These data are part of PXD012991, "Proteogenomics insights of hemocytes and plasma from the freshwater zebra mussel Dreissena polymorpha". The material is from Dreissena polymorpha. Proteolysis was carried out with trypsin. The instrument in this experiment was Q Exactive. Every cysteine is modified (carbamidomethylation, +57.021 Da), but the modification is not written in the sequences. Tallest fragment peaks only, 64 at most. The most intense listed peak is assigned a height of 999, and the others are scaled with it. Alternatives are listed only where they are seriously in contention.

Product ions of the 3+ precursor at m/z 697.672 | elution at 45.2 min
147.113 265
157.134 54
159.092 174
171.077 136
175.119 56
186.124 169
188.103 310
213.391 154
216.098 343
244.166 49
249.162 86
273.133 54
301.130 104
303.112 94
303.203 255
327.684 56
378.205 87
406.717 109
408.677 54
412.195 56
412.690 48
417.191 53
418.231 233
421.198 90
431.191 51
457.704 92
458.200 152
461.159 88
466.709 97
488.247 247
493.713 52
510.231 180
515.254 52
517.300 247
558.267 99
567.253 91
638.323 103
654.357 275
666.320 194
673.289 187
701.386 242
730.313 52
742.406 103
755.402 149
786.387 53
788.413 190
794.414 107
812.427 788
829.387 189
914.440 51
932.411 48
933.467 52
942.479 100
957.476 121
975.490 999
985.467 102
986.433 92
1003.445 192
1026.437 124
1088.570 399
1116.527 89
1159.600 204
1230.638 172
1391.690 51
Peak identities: 147.11 [y1], 159.09 [imm W], 186.12 [GK internal], 188.10 [a2], 216.10 [b2], 273.13 [NW-CO internal], 301.13 [NW internal], 303.11 [CAA internal], 303.20 [y3], 327.68 [y6++], 378.21 [y7++], 406.72 [y8++], 418.23 [y4], 431.19 [b7++], 457.70 [b8-H2O++], 458.20 [b8-NH3++], 461.16 [NWC internal], 466.71 [b8++], 488.25 [y9++], 493.71 [b9-NH3++], 515.25 [b5], 517.30 [y5], 654.36 [y6], 755.40 [y7], 794.41 [y8-H2O], 812.43 [y8], 932.41 [b8], 957.48 [y9-H2O], 975.49 [y9], 1003.45 [b9], 1088.57 [y10], 1116.53 [b10], 1159.60 [y11], 1230.64 [y12]
Best candidate: NTGKNWCAALYGTHVDGVK
Confidence: 99%
Monoisotopic mass: 2090.0004 Da; Explained intensity: 69%; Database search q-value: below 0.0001; Neutral mass: 2089.994 Da; Stretches of unproven order: N1-T2, G3-N5, W6-C7, G17-V18